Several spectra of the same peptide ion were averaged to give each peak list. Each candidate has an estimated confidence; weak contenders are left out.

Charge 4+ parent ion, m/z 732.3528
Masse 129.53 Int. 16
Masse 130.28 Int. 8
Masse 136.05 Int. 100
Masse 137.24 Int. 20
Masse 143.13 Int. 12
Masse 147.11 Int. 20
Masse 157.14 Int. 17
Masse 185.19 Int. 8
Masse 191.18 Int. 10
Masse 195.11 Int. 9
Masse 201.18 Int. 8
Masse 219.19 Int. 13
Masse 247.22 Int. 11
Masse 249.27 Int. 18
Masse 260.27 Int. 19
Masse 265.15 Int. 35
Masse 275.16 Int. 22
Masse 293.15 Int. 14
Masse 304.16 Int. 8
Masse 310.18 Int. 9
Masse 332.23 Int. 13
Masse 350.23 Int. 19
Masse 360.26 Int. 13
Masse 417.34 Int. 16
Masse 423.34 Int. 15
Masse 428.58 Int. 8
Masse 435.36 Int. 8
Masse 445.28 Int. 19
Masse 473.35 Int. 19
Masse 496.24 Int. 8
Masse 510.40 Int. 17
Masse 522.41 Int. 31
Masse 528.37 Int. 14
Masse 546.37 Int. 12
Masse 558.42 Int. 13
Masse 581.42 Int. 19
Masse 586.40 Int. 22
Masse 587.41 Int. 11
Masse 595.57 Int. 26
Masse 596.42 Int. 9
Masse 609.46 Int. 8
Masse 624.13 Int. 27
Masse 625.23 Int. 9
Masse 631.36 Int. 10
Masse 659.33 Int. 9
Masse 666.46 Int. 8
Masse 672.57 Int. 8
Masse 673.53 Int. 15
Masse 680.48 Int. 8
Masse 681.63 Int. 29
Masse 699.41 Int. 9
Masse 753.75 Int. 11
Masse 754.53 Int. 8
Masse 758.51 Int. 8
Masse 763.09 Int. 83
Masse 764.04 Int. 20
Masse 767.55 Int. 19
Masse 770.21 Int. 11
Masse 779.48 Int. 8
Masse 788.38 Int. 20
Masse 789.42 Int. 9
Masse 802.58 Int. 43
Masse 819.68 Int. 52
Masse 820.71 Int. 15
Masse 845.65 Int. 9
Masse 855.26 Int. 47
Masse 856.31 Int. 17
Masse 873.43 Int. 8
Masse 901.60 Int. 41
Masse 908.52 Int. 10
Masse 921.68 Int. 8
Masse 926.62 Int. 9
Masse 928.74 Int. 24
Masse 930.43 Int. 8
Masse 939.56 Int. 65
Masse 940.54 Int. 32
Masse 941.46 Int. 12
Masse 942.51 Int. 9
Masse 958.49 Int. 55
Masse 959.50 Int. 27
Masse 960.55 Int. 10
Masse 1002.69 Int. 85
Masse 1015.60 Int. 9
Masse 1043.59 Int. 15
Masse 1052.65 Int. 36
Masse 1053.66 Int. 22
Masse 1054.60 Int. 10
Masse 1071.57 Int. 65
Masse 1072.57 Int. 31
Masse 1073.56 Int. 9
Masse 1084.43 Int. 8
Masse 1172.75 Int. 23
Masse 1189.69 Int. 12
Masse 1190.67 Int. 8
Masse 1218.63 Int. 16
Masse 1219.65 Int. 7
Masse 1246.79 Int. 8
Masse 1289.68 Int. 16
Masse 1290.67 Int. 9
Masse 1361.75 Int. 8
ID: YENDHELGLFAIYDGHLGDSVASYLK
Chance of being right: 99%
Intensity explained: 61%
Bonds covered: 22 of 25
Interpreted peaks:
136.05  immonium Y
147.11  y1
260.27  y2
265.15  a2
275.16  b2-H2O
293.15  b2
423.34  y3
510.40  y4
522.41  b4
581.42  y5
595.57  y11^2
624.13  y12^2
631.36  a5
659.33  b5
680.48  y6
681.63  y13^2
763.09  y14^2
767.55  y7
788.38  b6
789.42  b6 M+1
802.58  y22^3
819.68  y15^2
855.26  y16^2
873.43  a7
901.60  b7
928.74  y17^2
930.43  a8
939.56  y9
940.54  y9 M+1
958.49  b8
959.50  b8 M+1
1043.59  a9
1052.65  y10
1053.66  y10 M+1
1071.57  b9
1072.57  b9 M+1
1189.69  y11
1218.63  b10
1219.65  b10 M+1
1246.79  y12
1289.68  b11
1290.67  b11 M+1
1361.75  y13

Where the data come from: The sample was taken from Zea mays. MS2 fragmentation method: HCD. The fragment scans are low resolution (about ±0.5 m/z).